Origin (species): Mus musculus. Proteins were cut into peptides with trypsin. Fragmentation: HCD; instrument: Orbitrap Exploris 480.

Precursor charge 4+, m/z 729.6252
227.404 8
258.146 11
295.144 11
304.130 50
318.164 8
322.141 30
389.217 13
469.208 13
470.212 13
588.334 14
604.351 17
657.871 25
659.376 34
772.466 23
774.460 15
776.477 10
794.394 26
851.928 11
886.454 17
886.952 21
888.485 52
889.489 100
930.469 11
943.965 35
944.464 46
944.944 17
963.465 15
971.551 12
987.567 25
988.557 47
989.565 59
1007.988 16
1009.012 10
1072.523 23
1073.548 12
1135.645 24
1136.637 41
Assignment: LAYGTGREDIRPEEIADQELAEAIQK, probable
Mods: none
Formula: C125H203N35O45
Error: +1.5 ppm
Source protein: Protein DDI1 homolog 2 (Ddi2, A2ADY9)
Location: 364-389
Protein's organism: Mus musculus
Observed mass: 2914.472 Da
Stretches of unproven order: L1-D9, I10-E14, I15-A16, E22-K26
Fragment matches: 258.146 -> y2-NH3 | 304.130 -> int YGT-H2O | 322.141 -> int YGT | 588.334 -> y5 | 659.376 -> y6 | 772.466 -> y7 | 794.394 -> b14++ | 886.454 -> b16++ | 886.952 -> b16++ isotope | 943.965 -> b17++ | 944.464 -> b17++ isotope | 963.465 -> b9 | 1007.988 -> b18++ | 1072.523 -> b19++